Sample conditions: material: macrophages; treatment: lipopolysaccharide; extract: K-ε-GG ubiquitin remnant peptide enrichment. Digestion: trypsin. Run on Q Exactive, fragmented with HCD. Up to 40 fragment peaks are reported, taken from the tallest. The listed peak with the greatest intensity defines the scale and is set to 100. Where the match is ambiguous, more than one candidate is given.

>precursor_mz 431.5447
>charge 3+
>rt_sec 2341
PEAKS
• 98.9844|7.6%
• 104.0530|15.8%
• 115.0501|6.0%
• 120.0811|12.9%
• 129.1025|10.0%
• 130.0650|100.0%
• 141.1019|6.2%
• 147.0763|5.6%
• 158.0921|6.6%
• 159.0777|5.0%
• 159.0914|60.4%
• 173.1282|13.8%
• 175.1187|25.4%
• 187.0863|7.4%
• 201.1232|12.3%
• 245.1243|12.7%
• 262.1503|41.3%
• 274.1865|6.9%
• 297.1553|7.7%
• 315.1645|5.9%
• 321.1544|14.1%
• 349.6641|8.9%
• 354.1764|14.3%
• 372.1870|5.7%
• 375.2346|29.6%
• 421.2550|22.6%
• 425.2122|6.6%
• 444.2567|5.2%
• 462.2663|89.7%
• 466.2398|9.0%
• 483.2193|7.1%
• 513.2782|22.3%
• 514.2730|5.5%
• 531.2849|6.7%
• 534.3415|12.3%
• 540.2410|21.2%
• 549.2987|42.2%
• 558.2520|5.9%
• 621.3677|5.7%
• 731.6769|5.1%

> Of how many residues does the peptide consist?
The peptide is 10 residues long.

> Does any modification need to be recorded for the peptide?
Yes. On the peptide: a diglycine remnant of ubiquitin on K2.

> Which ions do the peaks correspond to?
m/z 175.12: y1 +R
m/z 262.15: y2 +S
m/z 375.23: y3 +L
m/z 462.27: y4 +S
m/z 549.30: y5 +S
m/z 372.19: b2 +EK[+114.0429]
m/z 558.25: b4 +AD
m/z 158.09: y1-NH3
m/z 245.12: y2-NH3
m/z 444.26: y4-H2O
m/z 531.28: y5-H2O
m/z 354.18: b2-H2O
m/z 425.21: b3-H2O
m/z 540.24: b4-H2O
m/z 173.13: int(SL-CO)
m/z 201.12: int(SL)
m/z 159.09: imm(W)

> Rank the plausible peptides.
EK[+114.0429]ADWSSLSR (99%)